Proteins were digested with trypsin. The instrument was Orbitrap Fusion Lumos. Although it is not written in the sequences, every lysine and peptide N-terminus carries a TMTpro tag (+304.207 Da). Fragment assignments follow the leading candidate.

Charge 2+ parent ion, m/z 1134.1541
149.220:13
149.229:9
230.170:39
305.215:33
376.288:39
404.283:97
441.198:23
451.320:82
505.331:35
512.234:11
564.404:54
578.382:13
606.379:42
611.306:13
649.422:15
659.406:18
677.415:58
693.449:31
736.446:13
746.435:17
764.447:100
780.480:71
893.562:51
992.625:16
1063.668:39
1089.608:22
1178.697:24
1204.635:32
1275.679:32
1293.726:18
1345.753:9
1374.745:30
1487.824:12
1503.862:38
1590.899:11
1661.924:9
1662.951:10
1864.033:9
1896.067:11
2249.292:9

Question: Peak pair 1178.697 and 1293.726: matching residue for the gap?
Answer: gap=115.029; residue=aspartate (D); residue mass=115.027

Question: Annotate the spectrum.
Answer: 451.320 -> y1 +K; 564.404 -> y2 +L; 693.449 -> y3 +E; 780.480 -> y4 +S; 893.562 -> y5 +L; 992.625 -> y6 +V; 1063.668 -> y7 +A; 1178.697 -> y8 +D; 1293.726 -> y9 +D; 1503.862 -> y11 +PL; 1590.899 -> y12 +S; 1661.924 -> y13 +A; 1864.033 -> y15 +TT; 404.283 -> b1 +V; 505.331 -> b2 +T; 606.379 -> b3 +T; 677.415 -> b4 +A; 764.447 -> b5 +S; 1089.608 -> b8 +PLD; 1204.635 -> b9 +D; 1275.679 -> b10 +A; 1374.745 -> b11 +V; 1487.824 -> b12 +L; 659.406 -> b4-H2O; 746.435 -> b5-H2O; 376.288 -> a1; 578.382 -> a3; 649.422 -> a4; 441.198 -> internal PLDD; 512.234 -> internal PLDDA; 611.306 -> internal PLDDAV; 305.215 -> tag ion

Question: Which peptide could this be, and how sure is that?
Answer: VTTASPLDDAVLSELK [near certain]